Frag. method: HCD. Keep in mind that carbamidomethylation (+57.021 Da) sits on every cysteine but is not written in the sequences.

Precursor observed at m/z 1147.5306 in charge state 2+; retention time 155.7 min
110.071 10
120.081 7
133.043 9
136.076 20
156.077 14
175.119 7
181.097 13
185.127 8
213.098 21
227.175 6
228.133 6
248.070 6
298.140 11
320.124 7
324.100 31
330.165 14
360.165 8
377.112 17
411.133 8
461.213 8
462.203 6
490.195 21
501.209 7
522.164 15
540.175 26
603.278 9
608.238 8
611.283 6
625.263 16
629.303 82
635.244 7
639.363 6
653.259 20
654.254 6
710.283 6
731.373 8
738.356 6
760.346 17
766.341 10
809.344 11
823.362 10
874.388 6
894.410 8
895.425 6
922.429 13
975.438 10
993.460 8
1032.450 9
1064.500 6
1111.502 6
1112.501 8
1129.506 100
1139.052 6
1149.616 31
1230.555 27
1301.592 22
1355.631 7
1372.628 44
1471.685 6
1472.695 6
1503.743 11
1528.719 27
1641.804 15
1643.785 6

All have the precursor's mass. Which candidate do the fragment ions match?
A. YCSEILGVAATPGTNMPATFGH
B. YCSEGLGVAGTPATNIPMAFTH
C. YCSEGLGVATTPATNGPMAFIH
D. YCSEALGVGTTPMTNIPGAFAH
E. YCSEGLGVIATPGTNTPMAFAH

YCSEILGVAATPGTNMPATFGH, listed as A.

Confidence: 0.99
Ions assigned: y11 = 1129.51, y6 = 629.30, y14 = 1372.63, b2 = 324.10, y12 = 1230.56, y16 = 1528.72, b4 = 540.18, y13 = 1301.59, int CSEI = 490.20, y2 = 213.10, b5 = 653.26, imm. Y = 136.08, int CSE = 377.11, y7 = 760.35, a5 = 625.26, b4-H2O = 522.16, y17 = 1641.80, y1 = 156.08, int SEI = 330.17, b8 = 922.43, b6 = 766.34, b7 = 823.36, imm. H = 110.07, y9 = 975.44, y10 = 1032.45, imm. C(cam) = 133.04, y4 = 461.21, b3 = 411.13, y3 = 360.17, b9 = 993.46, y11-H2O iso1 = 1112.50, int PGTNM = 501.21, b5-H2O = 635.24, imm. F = 120.08, y15 iso1 = 1472.70, y11-H2O = 1111.50, y8 = 874.39, int CS = 248.07, int GVA = 228.13, y15 = 1471.69, int IL = 227.18, b10 = 1064.50